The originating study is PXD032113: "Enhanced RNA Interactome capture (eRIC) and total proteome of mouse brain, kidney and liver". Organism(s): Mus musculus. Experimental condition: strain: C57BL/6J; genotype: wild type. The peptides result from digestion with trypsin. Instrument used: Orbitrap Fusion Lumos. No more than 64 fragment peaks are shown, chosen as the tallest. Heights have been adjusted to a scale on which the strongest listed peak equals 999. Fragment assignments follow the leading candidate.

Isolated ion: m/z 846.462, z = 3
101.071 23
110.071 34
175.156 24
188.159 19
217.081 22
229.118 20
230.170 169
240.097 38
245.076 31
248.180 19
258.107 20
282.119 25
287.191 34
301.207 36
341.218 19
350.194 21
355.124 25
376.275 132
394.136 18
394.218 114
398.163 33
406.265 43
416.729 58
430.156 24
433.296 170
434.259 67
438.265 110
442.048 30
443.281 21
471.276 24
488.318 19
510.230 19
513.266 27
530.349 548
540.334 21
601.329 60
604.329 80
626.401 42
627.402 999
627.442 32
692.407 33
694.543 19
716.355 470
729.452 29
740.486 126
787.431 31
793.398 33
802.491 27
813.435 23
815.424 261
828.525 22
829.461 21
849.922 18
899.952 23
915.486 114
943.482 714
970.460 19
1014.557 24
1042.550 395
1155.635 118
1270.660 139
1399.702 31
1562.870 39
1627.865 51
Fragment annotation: y1+ at 376.28, y2+ at 433.30, y3+ at 530.35, y4+ at 627.40, y5+ at 740.49, b1+ at 301.21, b2+ at 438.27, b3+ at 601.33, b4+ at 716.36, b5+ at 815.42, b6+ at 943.48, b7+ at 1042.55, b8+ at 1155.64, b9+ at 1270.66, b10+ at 1399.70, b13++ at 849.92, b7-NH3++ at 513.27, a5+ at 787.43, a6+ at 915.49, a7+ at 1014.56, int. DE-CO at 217.08, int. ID at 229.12, int. EQ-H2O at 240.10, int. DE at 245.08, int. EQ at 258.11, int. QVI at 341.22, int. DEQG at 430.16, imm(Q) at 101.07, imm(H) at 110.07, cleaved tag at 230.17
Best hit: [TMT6plex]-AHYDVQVIDEQGNVLPPGK[TMT6plex]
Match confidence: very high
Modifications: a TMT 6/10/11-plex tag on the N-terminus and a TMT 6/10/11-plex tag on K19 | Chemical formula: C108[13C]8H183N27[15N]2O34 | Share of listed intensity explained: 81% | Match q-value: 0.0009 | Protein match: Acyl-coenzyme A synthetase ACSM2, mitochondrial (Acsm2, Q8K0L3) | Location: 389-407 | Species: Mus musculus | Neutral mass: 2536.364 Da | Order not shown by the fragments: Q11-N13